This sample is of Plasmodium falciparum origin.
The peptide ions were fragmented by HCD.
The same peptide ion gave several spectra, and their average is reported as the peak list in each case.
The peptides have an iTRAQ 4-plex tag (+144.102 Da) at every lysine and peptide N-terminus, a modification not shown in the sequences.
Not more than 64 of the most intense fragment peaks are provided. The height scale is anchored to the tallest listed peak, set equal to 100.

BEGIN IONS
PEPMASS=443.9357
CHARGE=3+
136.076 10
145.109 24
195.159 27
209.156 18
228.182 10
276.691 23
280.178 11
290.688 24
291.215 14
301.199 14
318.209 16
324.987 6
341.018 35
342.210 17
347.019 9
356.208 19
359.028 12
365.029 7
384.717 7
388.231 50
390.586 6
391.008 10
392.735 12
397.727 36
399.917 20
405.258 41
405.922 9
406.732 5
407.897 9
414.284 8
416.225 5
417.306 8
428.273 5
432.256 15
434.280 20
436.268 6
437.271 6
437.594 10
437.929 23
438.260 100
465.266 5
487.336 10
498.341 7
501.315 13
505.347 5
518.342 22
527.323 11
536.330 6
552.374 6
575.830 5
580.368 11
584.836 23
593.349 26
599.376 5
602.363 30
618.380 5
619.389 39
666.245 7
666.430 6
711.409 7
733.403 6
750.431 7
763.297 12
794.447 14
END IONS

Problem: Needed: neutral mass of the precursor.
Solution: 1328.785 Da, the result of (m/z minus 1.00728) times 3.

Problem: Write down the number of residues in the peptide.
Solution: The peptide has 7 residues.

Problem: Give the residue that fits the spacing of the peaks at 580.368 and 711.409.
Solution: Gap of 131.041 observed, consistent with residue mass 131.040 for methionine (M).

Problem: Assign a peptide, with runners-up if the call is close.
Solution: KYMTIKN
Estimated confidence: secure, 99%

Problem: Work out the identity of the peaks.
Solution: {"y_2 +KN": 405.258, "y_3 +I": 518.342, "y_4 +T": 619.389, "y_5 +M": 750.431, "b_1 +K": 417.306, "b_1++": 209.156, "b_2 +Y": 580.368, "b_2++": 290.688, "b_3 +M": 711.409, "b_3++": 356.208, "b_4++ +T": 406.732, "b_6++ +IK": 599.376, "y_2-NH3": 388.231, "y_3-NH3": 501.315, "y_4-NH3": 602.363, "y_5-NH3": 733.403, "b_4-H2O": 794.447, "b_4-H2O++": 397.727, "a_2": 552.374, "precursor-H2O+++": 437.929, "precursor-NH3+++": 438.260, "internal-TIK": 487.336, "internal-MTIK": 618.380, "immonium Y": 136.076, "cleaved tag": 145.109}

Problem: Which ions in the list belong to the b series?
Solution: b1, b2, b3, b4 and b6.

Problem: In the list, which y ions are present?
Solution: y2, y3, y4 and y5.

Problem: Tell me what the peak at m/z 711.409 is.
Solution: The peak at m/z 711.409 is the ion b_3, which here means the first 3 residues (KYM), charge 1+.